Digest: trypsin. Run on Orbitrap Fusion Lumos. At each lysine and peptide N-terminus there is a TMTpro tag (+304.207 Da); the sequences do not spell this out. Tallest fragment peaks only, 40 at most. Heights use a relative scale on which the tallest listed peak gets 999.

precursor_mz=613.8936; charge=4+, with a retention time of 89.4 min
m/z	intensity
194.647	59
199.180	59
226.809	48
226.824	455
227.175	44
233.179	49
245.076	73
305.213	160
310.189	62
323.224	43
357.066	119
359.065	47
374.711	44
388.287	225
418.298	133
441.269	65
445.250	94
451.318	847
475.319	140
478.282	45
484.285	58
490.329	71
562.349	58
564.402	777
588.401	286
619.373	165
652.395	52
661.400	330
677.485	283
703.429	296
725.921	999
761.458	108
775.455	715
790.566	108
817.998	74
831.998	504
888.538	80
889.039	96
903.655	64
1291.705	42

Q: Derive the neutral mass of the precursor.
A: (m/z − 1.00728) × 4 = 2451.545 Da.

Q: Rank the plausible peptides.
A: LGLDEGKEVLILLK
Probability correct: 99%

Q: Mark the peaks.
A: {"b8^2+": 725.921, "y1": 451.318, "y2": 564.402, "b9^2+": 775.455, "b10^2+": 831.998, "b7^2+": 661.400, "b4": 703.429, "b3": 588.401, "y3": 677.485, "int. EGK": 619.373, "whole tag": 305.213, "b2": 475.319, "b1": 418.298, "y4": 790.566, "b11^2+ 13C": 889.039, "b11^2+": 888.538, "int. DE": 245.076, "int. GK": 490.329, "y5": 903.655, "int. LI-28": 199.180, "int. KE": 562.349, "b7-18^2+": 652.395, "int. LI": 227.175}

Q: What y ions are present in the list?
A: y1, y2, y3, y4 and y5.